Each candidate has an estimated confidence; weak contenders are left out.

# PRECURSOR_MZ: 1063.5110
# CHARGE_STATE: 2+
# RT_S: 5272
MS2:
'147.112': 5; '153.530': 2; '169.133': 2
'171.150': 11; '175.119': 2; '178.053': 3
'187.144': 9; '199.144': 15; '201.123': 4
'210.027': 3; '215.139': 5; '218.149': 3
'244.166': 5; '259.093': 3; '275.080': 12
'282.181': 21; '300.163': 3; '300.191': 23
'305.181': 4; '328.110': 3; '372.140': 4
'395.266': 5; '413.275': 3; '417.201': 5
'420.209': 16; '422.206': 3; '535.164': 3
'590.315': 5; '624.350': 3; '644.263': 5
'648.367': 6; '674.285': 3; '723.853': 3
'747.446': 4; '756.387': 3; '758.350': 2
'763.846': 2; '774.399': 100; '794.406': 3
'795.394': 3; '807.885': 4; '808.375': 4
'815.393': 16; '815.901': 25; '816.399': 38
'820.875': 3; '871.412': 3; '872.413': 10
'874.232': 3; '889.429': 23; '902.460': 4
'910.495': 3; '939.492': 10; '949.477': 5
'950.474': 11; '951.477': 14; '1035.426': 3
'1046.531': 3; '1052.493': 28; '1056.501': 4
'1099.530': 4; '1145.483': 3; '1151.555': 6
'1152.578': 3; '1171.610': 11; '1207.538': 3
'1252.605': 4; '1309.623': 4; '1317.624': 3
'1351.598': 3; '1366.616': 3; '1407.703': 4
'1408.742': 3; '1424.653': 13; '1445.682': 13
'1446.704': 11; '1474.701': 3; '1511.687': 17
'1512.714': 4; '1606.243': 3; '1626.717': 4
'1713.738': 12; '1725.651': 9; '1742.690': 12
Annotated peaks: 147.11 y1 +K | 218.15 y2 +A | 305.18 y3 +S | 420.21 y4 +D | 590.32 y6 +GI | 774.40 y8 +PS | 889.43 y9 +D | 1052.49 y10 +Y | 1151.56 y11 +V | 1252.61 y12 +T | 1309.62 y13 +G | 1424.65 y14 +N[Deamidated] | 1511.69 y15 +S | 1626.72 y16 +D | 1713.74 y17 +S | 199.14 b2 +VV | 300.19 b3 +T | 413.28 b4 +L | 201.12 y2-NH3 | 756.39 y8-H2O | 871.41 y9-H2O | 282.18 b3-H2O | 395.27 b4-H2O | 171.15 a2 | 187.14 internal TL-CO | 215.14 internal TL
ID: VVTLSDSN[Deamidated]GTVYDPSGIDSAK 99%
Molecular formula: C90H144N22O37
Calculated mass: 2125.0063 Da
Precursor error: +0.6 ppm
Intensity explained: 50%
Backbone bonds with an ion: 17 of 20
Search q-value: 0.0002
Taxon: Nematostella vectensis
Precursor neutral mass: 2125.007 Da

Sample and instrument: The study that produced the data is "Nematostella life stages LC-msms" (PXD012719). Derived from Nematostella vectensis. Cleaved with trypsin. The mass spectrometer used was Q Exactive, with HCD as the fragmentation method.